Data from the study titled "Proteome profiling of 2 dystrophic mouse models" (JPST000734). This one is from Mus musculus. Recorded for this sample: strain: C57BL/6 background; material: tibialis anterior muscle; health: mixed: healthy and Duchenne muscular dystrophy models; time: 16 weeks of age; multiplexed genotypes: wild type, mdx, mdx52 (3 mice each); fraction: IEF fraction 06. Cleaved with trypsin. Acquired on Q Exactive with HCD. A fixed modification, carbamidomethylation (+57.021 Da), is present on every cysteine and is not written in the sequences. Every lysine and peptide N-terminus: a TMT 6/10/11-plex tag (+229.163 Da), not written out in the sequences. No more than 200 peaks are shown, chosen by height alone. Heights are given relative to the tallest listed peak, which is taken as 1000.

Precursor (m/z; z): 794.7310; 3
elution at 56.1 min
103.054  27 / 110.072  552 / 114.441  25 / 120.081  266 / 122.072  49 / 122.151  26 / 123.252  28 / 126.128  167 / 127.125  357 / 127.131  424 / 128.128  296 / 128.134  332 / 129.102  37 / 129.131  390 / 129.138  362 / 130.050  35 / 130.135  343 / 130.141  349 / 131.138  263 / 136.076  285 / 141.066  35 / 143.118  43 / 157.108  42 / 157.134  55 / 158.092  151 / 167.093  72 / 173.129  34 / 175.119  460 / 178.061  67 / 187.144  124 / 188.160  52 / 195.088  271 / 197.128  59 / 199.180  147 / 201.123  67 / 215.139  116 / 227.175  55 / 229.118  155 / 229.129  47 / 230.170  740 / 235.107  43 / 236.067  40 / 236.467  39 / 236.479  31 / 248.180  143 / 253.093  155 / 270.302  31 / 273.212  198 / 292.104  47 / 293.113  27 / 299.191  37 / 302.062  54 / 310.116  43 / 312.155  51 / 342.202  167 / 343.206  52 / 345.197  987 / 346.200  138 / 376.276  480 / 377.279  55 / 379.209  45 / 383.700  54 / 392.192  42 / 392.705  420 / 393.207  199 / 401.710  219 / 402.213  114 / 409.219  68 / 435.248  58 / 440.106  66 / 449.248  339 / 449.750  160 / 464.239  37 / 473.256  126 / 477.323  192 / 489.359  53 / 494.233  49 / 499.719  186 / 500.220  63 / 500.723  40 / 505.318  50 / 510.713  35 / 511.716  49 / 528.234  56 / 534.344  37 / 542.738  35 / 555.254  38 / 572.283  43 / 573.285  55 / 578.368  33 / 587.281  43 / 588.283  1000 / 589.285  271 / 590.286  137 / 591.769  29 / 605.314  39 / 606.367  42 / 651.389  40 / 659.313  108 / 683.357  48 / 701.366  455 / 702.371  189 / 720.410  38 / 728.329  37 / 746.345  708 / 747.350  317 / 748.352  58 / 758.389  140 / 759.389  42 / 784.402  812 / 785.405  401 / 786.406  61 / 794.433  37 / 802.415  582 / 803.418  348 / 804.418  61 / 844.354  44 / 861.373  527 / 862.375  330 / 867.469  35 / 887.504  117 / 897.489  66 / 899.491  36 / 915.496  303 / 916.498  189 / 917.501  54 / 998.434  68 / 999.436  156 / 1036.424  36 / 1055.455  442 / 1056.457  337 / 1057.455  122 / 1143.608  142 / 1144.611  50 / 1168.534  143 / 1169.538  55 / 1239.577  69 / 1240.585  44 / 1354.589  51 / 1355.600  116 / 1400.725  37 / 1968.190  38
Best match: N(+0.98)GADLTLLDALGHDSSYYAR (99%)
PTMs: deamidation on N1
Elemental formula: C101[13C]4H161N26[15N]O36
Calculated monoisotopic mass: 2381.1702 Da
Precursor error: +0.4 ppm
Matched intensity: 77%
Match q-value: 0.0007
Protein match: Uveal autoantigen with coiled-coil domains and ankyrin repeats (Uaca, Q8CGB3)
Order not shown by the fragments: G2-A3, Y18-A19
Identified fragments: y1 +R 175.119, y3 +YA 409.219, y4 +Y 572.283, y5 +S 659.313, y6 +S 746.345, y7 +D 861.373, y8 +H 998.434, y8++ 499.719, y9 +G 1055.455, y9++ 528.234, y10 +L 1168.534, y11 +A 1239.577, y12 +D 1354.589, b1 +N(+0.98) 345.197, b3 +GA 473.256, b4 +D 588.283, b5 +L 701.366, b6 +T 802.415, b7 +L 915.496, b9 +LD 1143.608, y1-H2O 157.108, y1-NH3 158.092, y2-NH3 229.129, y3-NH3 392.192, y4-NH3 555.254, y6-H2O 728.329, y7-NH3 844.354, b5-H2O 683.357, b6-H2O 784.402, b7-H2O 897.489, a7 887.504, internal GH-CO 167.093, internal LT-CO 187.144, internal GH 195.088, internal LT-H2O 197.128, internal LL-CO 199.180, internal DL-CO 201.123, internal LT 215.139, internal LL 227.175, internal DL 229.118, internal YA 235.107, internal HD 253.093, internal GHD 310.116, internal LLD 342.202, internal ALGH 379.209, imm H 110.072, imm Y 136.076, whole tag 230.170, reporter 126.128, reporter 127.125, reporter 127.131, reporter 128.128, reporter 128.134, reporter 129.131, reporter 129.138, reporter 130.135, reporter 130.141, reporter 131.138, internal LLD isotope 343.206, b1 isotope 346.200, y8++ isotope 500.220, y8++ 2nd isotope 500.723, b4 isotope 589.285, b4 2nd isotope 590.286, b5 isotope 702.371, y6 isotope 747.350, y6 2nd isotope 748.352, b6-H2O isotope 785.405, b6-H2O 2nd isotope 786.406, b6 isotope 803.418, b6 2nd isotope 804.418, y7 isotope 862.375, b7 isotope 916.498, b7 2nd isotope 917.501, y9 isotope 1056.457, y9 2nd isotope 1057.455, b9 isotope 1144.611, y10 isotope 1169.538, y11 isotope 1240.585